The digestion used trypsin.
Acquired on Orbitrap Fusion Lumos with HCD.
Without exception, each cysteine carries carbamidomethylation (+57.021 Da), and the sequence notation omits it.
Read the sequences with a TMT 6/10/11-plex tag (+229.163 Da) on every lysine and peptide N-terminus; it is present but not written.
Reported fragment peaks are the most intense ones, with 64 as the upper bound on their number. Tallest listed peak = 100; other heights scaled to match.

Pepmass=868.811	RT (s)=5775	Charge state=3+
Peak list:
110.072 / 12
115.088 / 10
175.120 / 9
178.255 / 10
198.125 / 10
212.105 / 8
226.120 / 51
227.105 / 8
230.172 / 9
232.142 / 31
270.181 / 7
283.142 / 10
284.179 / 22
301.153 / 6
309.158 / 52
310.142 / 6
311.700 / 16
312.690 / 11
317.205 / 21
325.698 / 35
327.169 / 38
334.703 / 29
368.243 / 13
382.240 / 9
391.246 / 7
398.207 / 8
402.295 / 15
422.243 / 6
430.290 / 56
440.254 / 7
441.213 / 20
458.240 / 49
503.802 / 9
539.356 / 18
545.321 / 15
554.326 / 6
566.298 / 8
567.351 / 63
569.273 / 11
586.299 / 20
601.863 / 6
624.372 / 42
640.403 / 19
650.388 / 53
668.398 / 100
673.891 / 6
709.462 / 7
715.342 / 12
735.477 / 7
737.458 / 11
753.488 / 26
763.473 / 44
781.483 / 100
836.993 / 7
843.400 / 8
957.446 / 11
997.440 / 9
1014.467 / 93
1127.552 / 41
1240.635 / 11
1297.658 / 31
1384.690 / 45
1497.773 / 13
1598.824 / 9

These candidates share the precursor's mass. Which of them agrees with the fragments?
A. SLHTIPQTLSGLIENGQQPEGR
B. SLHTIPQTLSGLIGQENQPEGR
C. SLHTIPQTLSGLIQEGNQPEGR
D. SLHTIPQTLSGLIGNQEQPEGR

Candidate D.

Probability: 0.99
Assigned peaks:
ion	m/z
imm(H)	110.072
y1	175.120
internal PQ-CO	198.125
internal PQ	226.120
internal PE	227.105
cleaved tag	230.172
y2	232.142
b3++	284.179
internal PQT-H2O	309.158
b1	317.205
b4-H2O++	325.698
internal PQT	327.169
b4++	334.703
b5-H2O++	382.240
b5++	391.246
a2	402.295
b2	430.290
internal TIPQ	440.254
y4-NH3	441.213
y4	458.240
b7++	503.802
a3	539.356
b8-H2O++	545.321
b8++	554.326
b3	567.351
y5-NH3	569.273
y5	586.299
b9-H2O++	601.863
a4	640.403
b4-H2O	650.388
b4	668.398
b11-H2O++	673.891
y6	715.342
a5	753.488
b5-H2O	763.473
b5	781.483
y7	843.400
y8	957.446
y9-NH3	997.440
y9	1014.467
y10	1127.552
y11	1240.635
y12	1297.658
y13	1384.690
y14	1497.773
y15	1598.824